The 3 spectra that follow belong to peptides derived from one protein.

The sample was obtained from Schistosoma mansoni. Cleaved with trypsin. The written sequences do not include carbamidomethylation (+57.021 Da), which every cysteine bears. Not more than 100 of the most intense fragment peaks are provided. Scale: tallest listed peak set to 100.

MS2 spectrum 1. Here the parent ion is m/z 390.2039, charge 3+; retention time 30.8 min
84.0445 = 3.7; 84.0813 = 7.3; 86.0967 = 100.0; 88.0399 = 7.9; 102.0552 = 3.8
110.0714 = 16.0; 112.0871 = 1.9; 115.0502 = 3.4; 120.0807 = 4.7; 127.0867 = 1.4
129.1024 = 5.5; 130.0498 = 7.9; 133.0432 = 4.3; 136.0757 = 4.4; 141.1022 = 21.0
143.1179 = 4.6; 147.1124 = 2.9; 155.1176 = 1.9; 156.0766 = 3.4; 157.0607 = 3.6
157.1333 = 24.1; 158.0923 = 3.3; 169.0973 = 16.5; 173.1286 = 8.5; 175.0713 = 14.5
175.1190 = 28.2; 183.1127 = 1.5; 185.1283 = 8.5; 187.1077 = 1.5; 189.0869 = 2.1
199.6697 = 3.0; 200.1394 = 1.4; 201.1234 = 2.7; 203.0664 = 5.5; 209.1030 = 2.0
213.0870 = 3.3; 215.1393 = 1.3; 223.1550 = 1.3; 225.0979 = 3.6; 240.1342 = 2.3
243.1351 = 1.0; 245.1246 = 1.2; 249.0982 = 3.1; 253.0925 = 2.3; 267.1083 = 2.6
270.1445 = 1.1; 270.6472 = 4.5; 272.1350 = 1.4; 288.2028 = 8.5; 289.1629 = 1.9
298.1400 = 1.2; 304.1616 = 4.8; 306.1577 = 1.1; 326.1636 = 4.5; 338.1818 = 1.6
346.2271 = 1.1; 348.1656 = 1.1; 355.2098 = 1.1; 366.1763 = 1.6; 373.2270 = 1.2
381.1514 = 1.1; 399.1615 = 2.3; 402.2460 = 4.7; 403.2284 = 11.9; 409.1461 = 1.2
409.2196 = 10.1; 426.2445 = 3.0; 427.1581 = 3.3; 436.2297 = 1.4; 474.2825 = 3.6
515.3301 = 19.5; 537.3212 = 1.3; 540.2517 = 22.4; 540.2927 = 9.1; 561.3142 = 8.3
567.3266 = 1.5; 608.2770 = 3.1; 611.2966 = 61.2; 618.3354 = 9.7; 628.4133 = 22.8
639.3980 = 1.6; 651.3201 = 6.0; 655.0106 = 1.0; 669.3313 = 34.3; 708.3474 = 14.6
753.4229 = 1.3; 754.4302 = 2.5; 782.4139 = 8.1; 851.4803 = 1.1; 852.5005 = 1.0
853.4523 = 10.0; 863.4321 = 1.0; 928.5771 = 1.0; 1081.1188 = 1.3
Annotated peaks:
y1 +R: 175.1190
y2 +E: 304.1616
y3 +V: 403.2284
y4 +H: 540.2927
y4++: 270.6472
y5 +E: 669.3313
y6 +I: 782.4139
y7 +A: 853.4523
b2 +DS: 203.0664
y1-NH3: 158.0923
y5-H2O: 651.3201
y5-H2O++: 326.1636
b3-H2O: 298.1400
a1: 88.0399
a2: 175.0713
internal-IA-CO: 157.1333
internal-SI-CO: 173.1286
internal-SI-H2O: 183.1127
internal-IA: 185.1283
internal-SI: 201.1234
internal-IE-CO: 215.1393
internal-IE: 243.1351
internal-EH-H2O: 249.0982
internal-EH: 267.1083
internal-EHV-H2O: 348.1656
internal-EHV: 366.1763
imm E-H2O: 84.0445
imm L/I: 86.0967
imm E: 102.0552
imm H: 110.0714
imm R-NH3: 112.0871
Assignment: DSIAIEHVER 99%

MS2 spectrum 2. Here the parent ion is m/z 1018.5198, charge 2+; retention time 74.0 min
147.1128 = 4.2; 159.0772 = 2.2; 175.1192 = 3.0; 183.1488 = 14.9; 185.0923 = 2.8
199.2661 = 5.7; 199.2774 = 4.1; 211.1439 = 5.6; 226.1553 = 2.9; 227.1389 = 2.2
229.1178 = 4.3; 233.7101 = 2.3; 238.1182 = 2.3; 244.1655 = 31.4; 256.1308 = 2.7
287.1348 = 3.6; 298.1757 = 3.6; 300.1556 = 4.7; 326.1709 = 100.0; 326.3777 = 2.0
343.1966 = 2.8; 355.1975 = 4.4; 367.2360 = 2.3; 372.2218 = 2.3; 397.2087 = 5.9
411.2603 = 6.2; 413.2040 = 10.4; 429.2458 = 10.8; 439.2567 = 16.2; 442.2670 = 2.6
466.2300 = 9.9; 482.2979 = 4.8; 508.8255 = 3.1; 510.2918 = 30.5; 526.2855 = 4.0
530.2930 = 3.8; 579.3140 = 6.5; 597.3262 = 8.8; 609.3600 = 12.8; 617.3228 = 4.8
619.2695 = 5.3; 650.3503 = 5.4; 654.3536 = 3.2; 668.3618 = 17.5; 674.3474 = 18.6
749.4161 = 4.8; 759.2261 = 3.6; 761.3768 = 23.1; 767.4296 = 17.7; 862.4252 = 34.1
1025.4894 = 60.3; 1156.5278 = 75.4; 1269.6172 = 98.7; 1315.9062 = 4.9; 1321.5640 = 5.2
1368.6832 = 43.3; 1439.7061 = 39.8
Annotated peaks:
y1 +K: 147.1128
y2 +P: 244.1655
y3 +Q: 372.2218
y4 +G: 429.2458
y5 +T: 530.2930
y6 +S: 617.3228
y7 +G: 674.3474
y8 +S: 761.3768
y9 +T: 862.4252
y10 +Y: 1025.4894
y11 +M: 1156.5278
y12 +I: 1269.6172
y13 +V: 1368.6832
b2 +AS: 159.0772
b3 +P: 256.1308
b6 +LDL: 597.3262
b7 +A: 668.3618
b8 +V: 767.4296
y2-H2O: 226.1553
y2-NH3: 227.1389
y3-NH3: 355.1975
b3-H2O: 238.1182
b5-H2O: 466.2300
b6-H2O: 579.3140
b7-H2O: 650.3503
b8-H2O: 749.4161
internal-PL-CO: 183.1488
internal-SP: 185.0923
internal-PL: 211.1439
internal-LD: 229.1178
internal-TGQ: 287.1348
internal-SPL: 298.1757
internal-DLA: 300.1556
internal-PLD: 326.1709
internal-SPLD: 413.2040
internal-PLDL: 439.2567
internal-PLDLA: 510.2918
internal-PLDLAV: 609.3600
Assignment: ASPLDLAVIMYTSGSTGQPK 99%

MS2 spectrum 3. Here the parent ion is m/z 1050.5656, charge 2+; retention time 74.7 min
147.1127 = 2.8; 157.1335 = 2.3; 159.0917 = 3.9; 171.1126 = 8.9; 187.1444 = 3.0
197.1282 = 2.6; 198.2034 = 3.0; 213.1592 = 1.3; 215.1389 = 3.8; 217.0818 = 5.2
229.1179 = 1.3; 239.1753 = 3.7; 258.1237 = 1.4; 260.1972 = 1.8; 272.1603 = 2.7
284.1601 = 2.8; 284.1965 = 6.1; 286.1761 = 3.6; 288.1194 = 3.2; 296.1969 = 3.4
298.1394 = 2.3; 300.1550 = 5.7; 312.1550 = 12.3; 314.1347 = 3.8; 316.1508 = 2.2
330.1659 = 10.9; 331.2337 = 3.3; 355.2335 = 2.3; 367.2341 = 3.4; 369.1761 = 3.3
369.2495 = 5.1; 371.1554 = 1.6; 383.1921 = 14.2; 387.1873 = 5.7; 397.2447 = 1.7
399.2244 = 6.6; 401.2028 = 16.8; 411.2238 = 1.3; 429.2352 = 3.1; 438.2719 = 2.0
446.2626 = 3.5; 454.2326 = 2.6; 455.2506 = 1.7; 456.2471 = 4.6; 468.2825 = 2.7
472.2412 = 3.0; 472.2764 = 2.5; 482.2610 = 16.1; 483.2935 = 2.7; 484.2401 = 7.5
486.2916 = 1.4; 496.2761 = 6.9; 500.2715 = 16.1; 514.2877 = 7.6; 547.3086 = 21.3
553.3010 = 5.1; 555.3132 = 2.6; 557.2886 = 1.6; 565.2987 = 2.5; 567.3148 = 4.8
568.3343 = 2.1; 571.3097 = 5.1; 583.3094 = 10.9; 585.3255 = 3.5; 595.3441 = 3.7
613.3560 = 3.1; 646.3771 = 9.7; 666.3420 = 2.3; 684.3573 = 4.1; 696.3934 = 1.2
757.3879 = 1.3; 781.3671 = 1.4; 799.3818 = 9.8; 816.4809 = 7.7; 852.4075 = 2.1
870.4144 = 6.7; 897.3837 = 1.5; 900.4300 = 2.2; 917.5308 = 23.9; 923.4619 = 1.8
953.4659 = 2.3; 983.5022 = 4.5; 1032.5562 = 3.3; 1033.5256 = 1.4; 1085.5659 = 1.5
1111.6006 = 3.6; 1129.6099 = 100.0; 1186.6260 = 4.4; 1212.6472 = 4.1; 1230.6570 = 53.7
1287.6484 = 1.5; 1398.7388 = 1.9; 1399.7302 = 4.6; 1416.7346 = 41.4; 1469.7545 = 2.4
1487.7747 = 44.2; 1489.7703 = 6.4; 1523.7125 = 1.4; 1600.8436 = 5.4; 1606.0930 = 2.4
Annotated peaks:
y1 +K: 147.1127
y2 +L: 260.1972
y3 +A: 331.2337
y4 +D: 446.2626
y5 +T: 547.3086
y6 +V: 646.3771
y8 +GL: 816.4809
y9 +T: 917.5308
y10 +D: 1032.5562
y11 +P: 1129.6099
y12 +T: 1230.6570
y13 +W: 1416.7346
y14 +A: 1487.7747
y15 +I: 1600.8436
b2 +VA: 171.1126
b3 +L: 284.1965
b4 +D: 399.2244
b5 +T: 500.2715
b6 +I: 613.3560
y4-NH3: 429.2352
y11-H2O: 1111.6006
y12-H2O: 1212.6472
y14-H2O: 1469.7545
b5-H2O: 482.2610
b6-H2O: 595.3441
a5: 472.2764
internal-TI-CO: 187.1444
internal-TI-H2O: 197.1282
internal-LV: 213.1592
internal-TI: 215.1389
internal-DT: 217.0818
internal-LD: 229.1179
internal-AW: 258.1237
internal-TGL: 272.1603
internal-TIA: 286.1761
internal-TDA: 288.1194
internal-VTD-H2O: 298.1394
internal-ALD: 300.1550
internal-LDT-H2O: 312.1550
internal-TPD: 314.1347
internal-VTD: 316.1508
internal-LDT: 330.1659
internal-PDTG: 371.1554
internal-DTGL: 387.1873
internal-ALDT: 401.2028
internal-PDTGL: 484.2401
internal-PDTGLV: 583.3094
imm W: 159.0917
Assignment: VALDTIAWTPDTGLVTDALK 99%

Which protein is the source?
long-chain-fatty-acid--CoA ligase (A0A3Q0KJU6).

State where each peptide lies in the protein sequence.
ASPLDLAVIMYTSGSTGQPK (297-316), DSIAIEHVER (681-690), VALDTIAWTPDTGLVTDALK (725-744).

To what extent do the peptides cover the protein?
50 of 768 residues; coverage 7%.